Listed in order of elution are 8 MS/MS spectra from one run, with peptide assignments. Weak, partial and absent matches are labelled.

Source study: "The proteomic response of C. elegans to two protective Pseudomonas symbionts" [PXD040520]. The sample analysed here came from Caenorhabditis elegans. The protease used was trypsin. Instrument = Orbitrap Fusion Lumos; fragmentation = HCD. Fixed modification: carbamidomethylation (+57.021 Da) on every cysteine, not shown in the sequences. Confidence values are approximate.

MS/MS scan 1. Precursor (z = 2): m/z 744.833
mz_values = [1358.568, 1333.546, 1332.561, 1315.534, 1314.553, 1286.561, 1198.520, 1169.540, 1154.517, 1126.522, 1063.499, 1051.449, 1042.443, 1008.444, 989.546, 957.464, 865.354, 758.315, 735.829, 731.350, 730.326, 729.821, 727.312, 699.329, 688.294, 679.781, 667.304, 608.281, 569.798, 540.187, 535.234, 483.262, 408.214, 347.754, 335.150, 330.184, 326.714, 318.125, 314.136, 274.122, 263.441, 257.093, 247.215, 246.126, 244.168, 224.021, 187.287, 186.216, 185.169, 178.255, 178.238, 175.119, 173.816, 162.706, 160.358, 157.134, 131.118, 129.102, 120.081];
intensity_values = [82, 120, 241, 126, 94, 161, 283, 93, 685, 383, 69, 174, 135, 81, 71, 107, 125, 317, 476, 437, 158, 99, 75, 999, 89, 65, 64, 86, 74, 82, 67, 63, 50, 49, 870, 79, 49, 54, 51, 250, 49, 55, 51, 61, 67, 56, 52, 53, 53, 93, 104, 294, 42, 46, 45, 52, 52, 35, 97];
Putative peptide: ICFSVEPVAECR with a sodium ion in place of a proton (+21.982 Da); the site is not settled
Conf.: probable, 90%
Other candidates: nothing close
Measured neutral mass: 1487.651 Da
Ions assigned: 120.08 = immonium F; 175.12 = y1; 246.13 = a2; 274.12 = b2; 318.13 = y2-NH3; 335.15 = y2; 535.23 = y4; 608.28 = y10 2+; 679.78 = y11-NH3 2+; 688.29 = y11 2+; 730.33 = a6; 731.35 = y6; 735.83 = precursor-H2O 2+; 758.32 = b6; 865.35 = y7-NH3; 1051.45 = y9-NH3; 1126.52 = a10; 1154.52 = b10; 1198.52 = y10-NH3; 1286.56 = a11; 1314.55 = b11; 1358.57 = y11-NH3

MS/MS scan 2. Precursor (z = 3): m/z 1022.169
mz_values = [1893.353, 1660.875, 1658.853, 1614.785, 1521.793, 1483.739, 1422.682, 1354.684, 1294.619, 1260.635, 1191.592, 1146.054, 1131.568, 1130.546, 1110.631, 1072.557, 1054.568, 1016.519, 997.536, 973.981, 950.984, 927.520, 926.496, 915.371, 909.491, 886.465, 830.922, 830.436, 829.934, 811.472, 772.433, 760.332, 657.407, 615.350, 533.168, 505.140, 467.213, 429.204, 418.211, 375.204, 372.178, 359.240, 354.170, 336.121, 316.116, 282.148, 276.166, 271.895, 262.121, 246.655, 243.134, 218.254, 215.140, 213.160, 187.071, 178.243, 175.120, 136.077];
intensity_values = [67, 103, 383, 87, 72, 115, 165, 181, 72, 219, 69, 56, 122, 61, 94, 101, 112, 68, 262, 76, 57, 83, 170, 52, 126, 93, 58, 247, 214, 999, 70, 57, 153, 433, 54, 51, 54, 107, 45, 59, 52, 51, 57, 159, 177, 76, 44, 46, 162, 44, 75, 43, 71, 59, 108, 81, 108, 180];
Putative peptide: GDYLSQQEELELPTTVSTYHDGIQALR selected as M+1
Conf.: probable, 90%
Other candidates: nothing close
Theoretical neutral mass: 3062.4833 Da
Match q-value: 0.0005
Measured neutral mass: 3063.485 Da (M+1 peak)
Order not shown by the fragments: G1-Y3, L4-L10, P13-V16, S17-T18, G22-Q24, A25-L26
Ions assigned: 136.08 = immonium Y; 175.12 = y1; 336.12 = b3; 354.17 = int. EEL-H2O; 359.24 = y3; 372.18 = int. EEL; 657.41 = y6; 772.43 = y7; 829.93 = y15 2+; 830.44 = y15 2+ isotope; 886.47 = y16 2+; 909.49 = y8; 950.98 = y17 2+; 1072.56 = y9; 1191.59 = y21-H2O 2+; 1260.64 = y11; 1658.85 = y15

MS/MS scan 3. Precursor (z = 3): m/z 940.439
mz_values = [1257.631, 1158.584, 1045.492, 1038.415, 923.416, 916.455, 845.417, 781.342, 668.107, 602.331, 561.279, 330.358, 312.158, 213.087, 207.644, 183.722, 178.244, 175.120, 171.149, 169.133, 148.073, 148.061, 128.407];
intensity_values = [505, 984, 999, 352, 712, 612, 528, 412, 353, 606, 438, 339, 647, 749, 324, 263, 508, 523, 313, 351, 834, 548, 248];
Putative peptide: VPDVGSSVEHYTECVIEAQDNIAER selected as M+2
Conf.: probable, 90%
Other candidates: nothing close
Theoretical neutral mass: 2816.2923 Da
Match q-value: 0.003
Measured neutral mass: 2818.295 Da (M+2 peak)
Order not shown by the fragments: V1-D3, V4-V15, Q19-D20, N21-E24
Ions assigned: 169.13 = a2; 175.12 = y1; 213.09 = int. PD; 312.16 = b3; 602.33 = y5; 845.42 = y7; 916.46 = y8; 1045.49 = y9; 1158.58 = y10

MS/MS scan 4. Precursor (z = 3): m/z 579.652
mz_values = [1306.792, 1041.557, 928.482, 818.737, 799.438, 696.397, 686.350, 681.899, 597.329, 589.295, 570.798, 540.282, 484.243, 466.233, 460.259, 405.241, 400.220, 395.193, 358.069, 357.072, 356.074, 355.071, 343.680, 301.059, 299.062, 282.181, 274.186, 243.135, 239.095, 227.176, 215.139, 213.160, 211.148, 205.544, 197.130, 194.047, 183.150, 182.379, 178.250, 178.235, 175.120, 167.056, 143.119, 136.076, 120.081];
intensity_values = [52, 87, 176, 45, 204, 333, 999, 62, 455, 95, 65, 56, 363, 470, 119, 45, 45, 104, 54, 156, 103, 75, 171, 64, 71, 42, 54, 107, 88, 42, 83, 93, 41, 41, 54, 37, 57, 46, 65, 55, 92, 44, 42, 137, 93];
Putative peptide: (+26)-LGESAIVIELPEGEVR
Conf.: probable, 90%
Other candidates: nothing close
Theoretical neutral mass: 1735.9356 Da
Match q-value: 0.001
Measured neutral mass: 1735.934 Da
Order not shown by the fragments: L1-G2, E3-A5, G13-E14
Ions assigned: 175.12 = y1; 197.13 = b2; 213.16 = int. IV; 215.14 = int. IE-CO; 243.14 = int. IE; 274.19 = y2; 343.68 = y6 2+; 395.19 = b4-H2O; 400.22 = y7 2+; 460.26 = y4; 466.23 = b5-H2O; 484.24 = b5; 589.30 = y5; 597.33 = b6; 686.35 = y6; 696.40 = b7; 799.44 = y7; 928.48 = y8; 1041.56 = y9

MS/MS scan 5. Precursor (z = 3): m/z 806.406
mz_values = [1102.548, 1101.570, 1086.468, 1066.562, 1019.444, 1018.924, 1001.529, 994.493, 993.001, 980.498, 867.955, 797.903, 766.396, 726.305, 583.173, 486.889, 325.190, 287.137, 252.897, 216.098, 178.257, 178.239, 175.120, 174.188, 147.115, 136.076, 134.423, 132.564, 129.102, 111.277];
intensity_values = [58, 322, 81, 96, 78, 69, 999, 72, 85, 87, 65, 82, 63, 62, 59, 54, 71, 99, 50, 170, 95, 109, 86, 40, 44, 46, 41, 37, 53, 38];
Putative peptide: SQAEPGLDQTRPFGIPTGLPNLS, carrying a sodium ion in place of a proton (+21.982 Da) at an undetermined site
Conf.: possible, 40%
Other candidates: something unlisted - possible, 60%
Measured neutral mass: 2416.196 Da
Ions assigned: 216.10 = b2; 287.14 = b3; 325.19 = int. LPN; 867.96 = y16 2+; 993.00 = y19-NH3 2+; 994.49 = b19 2+; 1001.53 = y19 2+; 1101.57 = y21 2+

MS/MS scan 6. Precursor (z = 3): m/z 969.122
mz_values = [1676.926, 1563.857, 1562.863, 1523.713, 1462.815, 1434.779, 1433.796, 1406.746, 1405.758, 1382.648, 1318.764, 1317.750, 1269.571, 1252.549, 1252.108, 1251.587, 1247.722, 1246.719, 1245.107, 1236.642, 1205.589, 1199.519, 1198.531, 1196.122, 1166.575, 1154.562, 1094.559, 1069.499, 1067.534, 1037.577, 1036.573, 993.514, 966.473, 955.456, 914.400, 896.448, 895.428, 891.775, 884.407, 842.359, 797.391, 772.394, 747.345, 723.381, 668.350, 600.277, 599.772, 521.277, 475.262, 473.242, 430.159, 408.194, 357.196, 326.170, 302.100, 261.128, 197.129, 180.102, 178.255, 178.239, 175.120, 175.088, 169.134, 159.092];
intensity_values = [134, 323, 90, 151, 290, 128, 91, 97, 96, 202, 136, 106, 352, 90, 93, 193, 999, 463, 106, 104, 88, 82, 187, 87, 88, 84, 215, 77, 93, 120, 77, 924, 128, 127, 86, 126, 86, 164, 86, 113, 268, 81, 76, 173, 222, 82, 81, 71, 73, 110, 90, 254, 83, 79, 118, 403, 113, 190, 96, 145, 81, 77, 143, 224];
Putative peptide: IGWFDQHANEALN(deam)GEQTPVEFLCTK
Conf.: probable, 85%
Other candidates: IGWFDQHANEALNGEQ(deam)TPVEFLCTK - unlikely, 5%
Theoretical neutral mass: 2904.3389 Da
Measured neutral mass: 2904.344 Da
Order not shown by the fragments: I1-W3, F4-Q6, N13-Q16, C23-K25
Ions assigned (top candidate): 159.09 = immonium W; 302.10 = int. N(deam)GE; 326.17 = y5-NH3 2+; 357.20 = b3; 408.19 = y3; 430.16 = int. N(deam)GEQ; 473.24 = int. PVEF; 521.28 = y4; 599.77 = b10 2+; 600.28 = b10 2+ isotope; 668.35 = y5; 747.35 = b6; 797.39 = y6; 884.41 = b7; 896.45 = y7; 955.46 = b8; 993.51 = y8; 1069.50 = b9; 1094.56 = y9; 1198.53 = b10; 1205.59 = y10-NH3; 1252.55 = b11-NH3; 1269.57 = b11; 1382.65 = b12; 1523.71 = y13

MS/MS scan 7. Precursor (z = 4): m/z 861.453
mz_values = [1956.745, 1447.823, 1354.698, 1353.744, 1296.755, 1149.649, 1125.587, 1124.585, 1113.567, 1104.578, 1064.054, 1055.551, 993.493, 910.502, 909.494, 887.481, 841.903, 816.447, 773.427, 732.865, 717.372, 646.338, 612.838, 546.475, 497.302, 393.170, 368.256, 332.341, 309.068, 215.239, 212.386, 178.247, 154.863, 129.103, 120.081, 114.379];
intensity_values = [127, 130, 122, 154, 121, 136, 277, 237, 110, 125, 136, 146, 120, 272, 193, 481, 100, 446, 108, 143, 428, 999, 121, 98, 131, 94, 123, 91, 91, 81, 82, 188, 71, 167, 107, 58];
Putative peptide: LKPPFPADIGLFGCPTTVTNVETVAVAPTICR selected as M+1
Conf.: probable, 90%
Other candidates: nothing close
Theoretical neutral mass: 3440.7836 Da
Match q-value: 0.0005
Measured neutral mass: 3441.783 Da (M+1 peak)
Order not shown by the fragments: L1-L11, C14-N20, E22-V24, P28-R32
Ions assigned: 120.08 = immonium F; 646.34 = y5; 717.37 = y6; 816.45 = y7; 887.48 = y8; 1055.55 = b20-NH3 2+; 1064.05 = b20 2+; 1104.58 = b21-H2O 2+; 1113.57 = b21 2+; 1149.65 = b11; 1296.76 = b12; 1353.74 = b13; 1354.70 = b26-NH3 2+

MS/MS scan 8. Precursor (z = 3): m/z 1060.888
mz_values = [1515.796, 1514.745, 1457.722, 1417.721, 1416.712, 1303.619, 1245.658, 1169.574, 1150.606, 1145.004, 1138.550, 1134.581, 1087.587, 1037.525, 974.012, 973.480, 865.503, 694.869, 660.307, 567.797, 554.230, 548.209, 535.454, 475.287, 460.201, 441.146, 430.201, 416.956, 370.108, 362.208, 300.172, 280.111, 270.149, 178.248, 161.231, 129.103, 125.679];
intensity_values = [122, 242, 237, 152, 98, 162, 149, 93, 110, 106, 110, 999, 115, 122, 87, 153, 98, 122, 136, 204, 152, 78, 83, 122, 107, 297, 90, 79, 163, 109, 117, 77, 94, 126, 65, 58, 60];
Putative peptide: SSLTLTDNDIKDIVAVNFVPGDNYILTGGK selected as M+1
Conf.: probable, 90%
Other candidates: nothing close
Theoretical neutral mass: 3178.6398 Da
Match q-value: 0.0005
Measured neutral mass: 3179.642 Da (M+1 peak)
Order not shown by the fragments: S1-D12, A15-F18, G21-I25, T27-K30
Ions assigned: 129.10 = y1-H2O; 270.15 = b3-H2O; 362.21 = y4; 475.29 = y5; 567.80 = y11 2+; 974.01 = b18 2+; 1037.53 = y10; 1134.58 = y11; 1303.62 = b12; 1416.71 = b13; 1417.72 = b13 isotope; 1515.80 = b14